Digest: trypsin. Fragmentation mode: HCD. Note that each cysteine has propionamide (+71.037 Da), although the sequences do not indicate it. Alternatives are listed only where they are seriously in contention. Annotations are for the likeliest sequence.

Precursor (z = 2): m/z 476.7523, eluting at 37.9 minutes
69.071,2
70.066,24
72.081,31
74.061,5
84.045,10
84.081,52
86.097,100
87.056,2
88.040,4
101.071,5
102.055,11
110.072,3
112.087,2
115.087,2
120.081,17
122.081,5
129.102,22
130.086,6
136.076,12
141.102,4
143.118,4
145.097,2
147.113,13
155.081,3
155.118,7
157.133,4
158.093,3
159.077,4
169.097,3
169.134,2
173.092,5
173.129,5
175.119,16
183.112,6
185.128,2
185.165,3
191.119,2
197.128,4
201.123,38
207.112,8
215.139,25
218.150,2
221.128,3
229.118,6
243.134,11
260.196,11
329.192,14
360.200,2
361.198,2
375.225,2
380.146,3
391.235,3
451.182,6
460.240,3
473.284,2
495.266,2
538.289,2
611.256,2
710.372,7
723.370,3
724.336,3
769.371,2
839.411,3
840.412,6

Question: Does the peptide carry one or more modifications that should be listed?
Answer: No, none to report.

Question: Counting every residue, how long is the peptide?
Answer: The peptide is 8 residues long.

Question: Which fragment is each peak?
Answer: Imm-T = 74.061, Imm-E-H2O = 84.045, Imm-K-NH3 = 84.081, Imm-L/I = 86.097, Imm-D = 88.040, Imm-E = 102.055, y1-H2O = 129.102, y1-NH3 = 130.086, Imm-Y = 136.076, y1 = 147.113, a2 = 215.139, b2 = 243.134, y2 = 260.196, y3 = 375.225, int TYD = 380.146, int ATYD = 451.182, y4 = 538.289, y6 = 710.372, y7 = 839.411

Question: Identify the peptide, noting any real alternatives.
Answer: LEATYDIK
Conf.: 0.99

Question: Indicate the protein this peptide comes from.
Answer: RNA helicase (PANT1444_LOCUS2884, A0A7S0E248, Phaeocystis antarctica), residues 60 to 67.

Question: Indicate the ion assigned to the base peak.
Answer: m/z 86.097 is Imm-L/I: the immonium ion of leucine or isoleucine.

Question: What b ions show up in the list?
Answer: b2.

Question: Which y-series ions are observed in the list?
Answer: y1, y2, y3, y4, y6 and y7.